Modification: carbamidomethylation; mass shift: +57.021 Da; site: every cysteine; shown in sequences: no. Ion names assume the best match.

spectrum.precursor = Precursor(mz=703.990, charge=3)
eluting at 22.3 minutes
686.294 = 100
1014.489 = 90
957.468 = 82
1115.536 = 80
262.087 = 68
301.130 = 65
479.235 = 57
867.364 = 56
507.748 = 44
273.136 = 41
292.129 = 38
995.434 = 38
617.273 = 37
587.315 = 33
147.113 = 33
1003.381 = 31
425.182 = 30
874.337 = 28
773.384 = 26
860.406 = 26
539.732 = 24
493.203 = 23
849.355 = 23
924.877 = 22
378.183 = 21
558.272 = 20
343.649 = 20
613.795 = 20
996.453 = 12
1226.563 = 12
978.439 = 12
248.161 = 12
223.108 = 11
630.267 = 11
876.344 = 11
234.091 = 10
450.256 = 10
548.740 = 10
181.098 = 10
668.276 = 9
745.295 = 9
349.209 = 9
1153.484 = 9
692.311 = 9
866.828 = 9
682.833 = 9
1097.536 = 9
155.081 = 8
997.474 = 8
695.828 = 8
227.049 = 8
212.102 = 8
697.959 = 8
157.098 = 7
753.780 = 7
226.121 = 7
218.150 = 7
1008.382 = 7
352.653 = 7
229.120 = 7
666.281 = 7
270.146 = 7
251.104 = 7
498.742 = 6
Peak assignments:
mz,ion
147.11,y1 +K
248.16,y2 +T
349.21,y3 +T
450.26,y4 +T
587.32,y5 +H
773.38,y7 +AD
860.41,y8 +S
957.47,y9 +P
479.24,y9^2
1014.49,y10 +G
507.75,y10^2
1115.54,y11 +T
558.27,y11^2
301.13,b2 +HY
617.27,b6
352.65,b7^2 +S
867.36,b8 +Y
995.43,b9 +Q
548.74,b10^2 +T
1153.48,b11 +G
498.74,y10-H2O^2
1097.54,y11-H2O
1226.56,y12-NH3
613.80,y12-NH3^2
978.44,y19-NH3^2
686.29,b7-H2O
343.65,b7-H2O^2
849.36,b8-H2O
425.18,b8-H2O^2
539.73,b10-H2O^2
273.14,a2
155.08,internal-GP
223.11,internal-SY-CO
251.10,internal-SY
292.13,internal-YQ
Interpretation: HYGSTASYQTGPSADHTTTK - almost certain, 99%
Modified residues: none | Theoretical neutral mass: 2108.9399 Da | Share of listed intensity explained: 74% | Backbone bonds with an ion: 14 of 19 | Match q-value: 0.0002 | Protein's organism: Nematostella vectensis | Measured neutral mass: 2108.948 Da

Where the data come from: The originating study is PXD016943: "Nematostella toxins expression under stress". Taxonomy: Nematostella vectensis. Experimental condition: material: whole polyps (3 females pooled); strain: North Carolina population; treatment: control (20 °C, normal conditions). The digestion used trypsin. Acquisition: HCD on Q Exactive.